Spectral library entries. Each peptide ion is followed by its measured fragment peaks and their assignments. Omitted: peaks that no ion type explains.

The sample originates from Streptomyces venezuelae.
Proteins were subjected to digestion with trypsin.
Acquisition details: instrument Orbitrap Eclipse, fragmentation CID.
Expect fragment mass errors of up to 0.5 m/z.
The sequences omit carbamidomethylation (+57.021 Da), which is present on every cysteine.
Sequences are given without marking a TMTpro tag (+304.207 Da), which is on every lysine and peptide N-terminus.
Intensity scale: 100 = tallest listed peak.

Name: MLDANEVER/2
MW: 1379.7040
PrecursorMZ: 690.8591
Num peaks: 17
403.31 10 y3
436.27 17 b1
532.29 3 y4
549.37 12 b2
664.41 100 b3
682.07 27 precursor-H2O 2+
717.42 96 y6
718.39 4 y6 iso1
735.51 7 b4
832.51 8 y7 or b5-NH3
849.52 6 b5
945.56 22 y8
946.41 3 y8 iso1
978.50 22 b6
1077.62 17 b7
1206.70 29 b8
1207.59 5 b8 iso1
Match probability: 0.99